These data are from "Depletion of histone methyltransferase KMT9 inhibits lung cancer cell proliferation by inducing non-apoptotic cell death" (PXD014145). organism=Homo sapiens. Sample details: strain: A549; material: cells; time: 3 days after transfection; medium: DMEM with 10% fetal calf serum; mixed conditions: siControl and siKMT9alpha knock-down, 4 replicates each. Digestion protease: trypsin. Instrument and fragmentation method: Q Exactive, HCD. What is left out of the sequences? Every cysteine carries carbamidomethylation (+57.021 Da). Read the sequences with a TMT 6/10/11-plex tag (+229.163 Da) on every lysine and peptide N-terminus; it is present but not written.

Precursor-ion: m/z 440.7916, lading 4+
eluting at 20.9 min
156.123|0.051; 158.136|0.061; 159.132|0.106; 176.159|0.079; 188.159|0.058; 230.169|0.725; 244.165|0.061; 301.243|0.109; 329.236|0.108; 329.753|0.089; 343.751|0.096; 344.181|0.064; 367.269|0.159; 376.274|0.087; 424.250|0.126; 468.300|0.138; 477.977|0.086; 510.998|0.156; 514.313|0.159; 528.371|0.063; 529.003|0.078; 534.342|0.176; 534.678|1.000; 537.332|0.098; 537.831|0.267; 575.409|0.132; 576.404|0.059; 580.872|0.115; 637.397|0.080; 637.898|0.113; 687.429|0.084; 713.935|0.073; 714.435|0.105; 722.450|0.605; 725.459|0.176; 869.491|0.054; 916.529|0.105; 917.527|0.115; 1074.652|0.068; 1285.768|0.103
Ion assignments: y1 at 376.274, y2++ at 367.269, y5 at 1074.652, y5++ at 537.831, y6+++ at 477.977, b1 at 329.236, b2++ at 343.751, b5++ at 514.313, a1 at 301.243, cleaved tag at 230.169
Proposed sequence: VKPEDKK
Confidence: 98%
Alternative assignments: none close
PTMs: only the fixed ones
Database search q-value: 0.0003
Protein match: Microtubule-associated protein 1B (MAP1B, P46821)
Location: 644-650
Precursor neutral mass: 1759.137 Da
Stretches of unproven order: P3-D5